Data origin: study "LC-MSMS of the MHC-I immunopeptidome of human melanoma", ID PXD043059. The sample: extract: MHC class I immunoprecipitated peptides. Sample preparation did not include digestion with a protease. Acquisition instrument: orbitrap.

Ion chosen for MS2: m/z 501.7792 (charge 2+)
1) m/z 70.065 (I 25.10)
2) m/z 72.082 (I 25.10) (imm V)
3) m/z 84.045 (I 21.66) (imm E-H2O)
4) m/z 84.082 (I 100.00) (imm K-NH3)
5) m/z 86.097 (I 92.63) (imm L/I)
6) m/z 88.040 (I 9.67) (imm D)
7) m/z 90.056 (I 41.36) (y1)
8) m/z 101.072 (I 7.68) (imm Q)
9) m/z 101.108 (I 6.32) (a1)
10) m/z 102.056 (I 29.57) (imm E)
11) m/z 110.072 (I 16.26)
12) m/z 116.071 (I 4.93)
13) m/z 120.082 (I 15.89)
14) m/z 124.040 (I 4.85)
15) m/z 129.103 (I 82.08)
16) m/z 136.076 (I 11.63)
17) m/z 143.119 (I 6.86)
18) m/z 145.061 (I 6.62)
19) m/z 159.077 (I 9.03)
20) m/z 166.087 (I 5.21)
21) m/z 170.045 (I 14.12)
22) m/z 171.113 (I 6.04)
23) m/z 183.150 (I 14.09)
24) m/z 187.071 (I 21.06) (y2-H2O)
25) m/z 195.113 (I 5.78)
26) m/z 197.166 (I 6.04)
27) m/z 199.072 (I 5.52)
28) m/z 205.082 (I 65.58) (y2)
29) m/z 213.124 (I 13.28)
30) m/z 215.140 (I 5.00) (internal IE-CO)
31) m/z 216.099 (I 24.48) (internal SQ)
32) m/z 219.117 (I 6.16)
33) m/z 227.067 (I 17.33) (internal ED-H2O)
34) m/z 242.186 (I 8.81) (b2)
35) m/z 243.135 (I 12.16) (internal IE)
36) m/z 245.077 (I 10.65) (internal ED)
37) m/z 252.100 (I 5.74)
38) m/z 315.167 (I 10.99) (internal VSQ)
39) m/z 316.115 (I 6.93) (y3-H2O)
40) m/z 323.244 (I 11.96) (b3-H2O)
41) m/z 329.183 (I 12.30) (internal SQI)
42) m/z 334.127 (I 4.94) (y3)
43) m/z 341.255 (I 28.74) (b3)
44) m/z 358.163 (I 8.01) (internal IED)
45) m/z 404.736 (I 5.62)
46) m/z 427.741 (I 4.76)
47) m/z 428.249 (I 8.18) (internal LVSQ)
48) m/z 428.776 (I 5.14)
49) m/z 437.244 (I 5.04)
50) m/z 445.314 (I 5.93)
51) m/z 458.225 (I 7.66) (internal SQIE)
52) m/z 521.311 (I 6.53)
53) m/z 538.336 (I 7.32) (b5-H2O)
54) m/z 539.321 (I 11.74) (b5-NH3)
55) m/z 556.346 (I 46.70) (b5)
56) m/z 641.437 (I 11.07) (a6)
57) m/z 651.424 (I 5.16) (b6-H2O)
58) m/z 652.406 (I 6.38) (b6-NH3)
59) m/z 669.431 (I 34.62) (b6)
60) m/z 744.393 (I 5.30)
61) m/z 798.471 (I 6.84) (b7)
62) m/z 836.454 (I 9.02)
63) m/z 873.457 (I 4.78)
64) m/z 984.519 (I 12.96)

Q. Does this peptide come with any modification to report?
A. No, nothing to report.

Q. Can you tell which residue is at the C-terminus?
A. A, that is, alanine.

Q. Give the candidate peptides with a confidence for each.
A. KLVSQIEDA
Match probability: 0.99

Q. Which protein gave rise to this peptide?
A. Mediator of RNA polymerase II transcription subunit 15 (MED15, Q96RN5), residues 18 to 26.

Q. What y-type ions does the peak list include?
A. y1, y2 and y3.